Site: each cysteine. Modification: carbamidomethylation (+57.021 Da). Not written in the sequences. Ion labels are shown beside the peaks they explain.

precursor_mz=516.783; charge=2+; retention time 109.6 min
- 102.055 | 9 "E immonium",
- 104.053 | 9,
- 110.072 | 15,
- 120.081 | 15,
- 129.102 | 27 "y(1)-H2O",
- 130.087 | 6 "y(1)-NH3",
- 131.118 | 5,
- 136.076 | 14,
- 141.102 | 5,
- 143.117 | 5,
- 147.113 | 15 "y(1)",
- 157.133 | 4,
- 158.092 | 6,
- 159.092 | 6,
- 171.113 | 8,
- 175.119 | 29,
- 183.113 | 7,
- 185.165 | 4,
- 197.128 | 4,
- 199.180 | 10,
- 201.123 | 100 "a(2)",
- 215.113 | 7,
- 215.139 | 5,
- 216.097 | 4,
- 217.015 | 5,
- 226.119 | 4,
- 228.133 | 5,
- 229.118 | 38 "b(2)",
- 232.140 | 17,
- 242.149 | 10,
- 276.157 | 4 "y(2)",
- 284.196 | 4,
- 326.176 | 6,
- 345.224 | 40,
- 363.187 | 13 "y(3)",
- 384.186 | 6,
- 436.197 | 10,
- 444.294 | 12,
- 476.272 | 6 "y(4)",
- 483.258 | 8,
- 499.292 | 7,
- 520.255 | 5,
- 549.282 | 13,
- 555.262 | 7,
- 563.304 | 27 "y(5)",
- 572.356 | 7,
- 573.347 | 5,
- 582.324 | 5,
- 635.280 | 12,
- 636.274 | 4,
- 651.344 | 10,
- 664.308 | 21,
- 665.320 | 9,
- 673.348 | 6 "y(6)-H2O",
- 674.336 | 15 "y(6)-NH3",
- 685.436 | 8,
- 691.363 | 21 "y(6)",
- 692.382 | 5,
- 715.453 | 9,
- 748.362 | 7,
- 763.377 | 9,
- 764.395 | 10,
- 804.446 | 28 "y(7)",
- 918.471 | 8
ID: DLLQSLSEK
Reliability: 0.99
Modified residues: none
Formula: C44H77N11O17
Explained intensity: 41%
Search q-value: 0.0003
Protein match: Regulator of G-protein signaling 20 (RGS20, O76081)
Organism: Homo sapiens
Precursor neutral mass: 1031.551 Da
Order not fixed by the main ion series: D1-L2

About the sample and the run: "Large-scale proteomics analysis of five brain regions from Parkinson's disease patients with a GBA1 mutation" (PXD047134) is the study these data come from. The sample originates from Homo sapiens. The protein sample was treated with trypsin for digestion. These are HCD spectra acquired on Q Exactive HF.